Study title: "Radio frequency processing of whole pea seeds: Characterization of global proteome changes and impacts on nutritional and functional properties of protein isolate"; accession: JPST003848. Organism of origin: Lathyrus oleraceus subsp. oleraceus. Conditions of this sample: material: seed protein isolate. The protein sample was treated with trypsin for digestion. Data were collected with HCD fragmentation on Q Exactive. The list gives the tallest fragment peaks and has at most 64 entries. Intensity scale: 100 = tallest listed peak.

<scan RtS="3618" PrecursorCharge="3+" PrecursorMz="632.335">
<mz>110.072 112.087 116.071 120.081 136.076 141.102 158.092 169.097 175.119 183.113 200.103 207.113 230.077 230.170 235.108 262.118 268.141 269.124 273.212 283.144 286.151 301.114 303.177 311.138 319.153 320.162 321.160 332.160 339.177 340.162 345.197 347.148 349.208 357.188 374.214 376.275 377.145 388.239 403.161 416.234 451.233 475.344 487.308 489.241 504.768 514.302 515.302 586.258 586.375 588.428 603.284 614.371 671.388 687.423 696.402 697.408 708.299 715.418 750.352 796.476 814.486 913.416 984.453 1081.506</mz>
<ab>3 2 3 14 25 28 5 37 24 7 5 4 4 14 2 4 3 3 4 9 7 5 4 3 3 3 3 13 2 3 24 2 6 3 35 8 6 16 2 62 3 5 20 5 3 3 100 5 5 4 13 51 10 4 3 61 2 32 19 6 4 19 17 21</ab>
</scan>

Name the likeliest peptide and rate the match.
{"(tmt)-DAVVTVPAYFNDAQR": "secure, 99%"}

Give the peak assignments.
112.087 immonium R-NH3, 120.081 immonium F, 136.076 immonium Y, 141.102 internal PA-CO, 158.092 y1-NH3, 169.097 internal PA, 175.119 y1, 200.103 internal AQ, 207.113 internal AY-CO, 230.077 internal ND, 230.170 whole tag, 235.108 internal AY, 262.118 internal FN, 283.144 internal YF-CO, 286.151 y2-NH3, 301.114 internal NDA, 303.177 y2, 311.138 internal YF, 332.160 internal PAY, 345.197 b1, 357.188 y3-NH3, 374.214 y3, 377.145 internal FND, 388.239 a2, 416.234 b2, 487.308 a3, 489.241 y4, 515.302 b3, 586.258 y5-NH3, 586.375 a4, 603.284 y5, 614.371 b4, 687.423 a5, 697.408 b5-H2O, 708.299 internal PAYFND, 715.418 b5, 750.352 y6, 796.476 b6-H2O, 814.486 b6, 913.416 y7, 984.453 y8, 1081.506 y9

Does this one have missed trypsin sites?
Count: 0.

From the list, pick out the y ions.
y1, y2, y3, y4, y5, y6, y7, y8 and y9.

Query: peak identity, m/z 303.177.
m/z 303.177 is identified as y2, representing the last 2 residues (QR), charge 1+.

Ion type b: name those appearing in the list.
b1, b2, b3, b4, b5 and b6.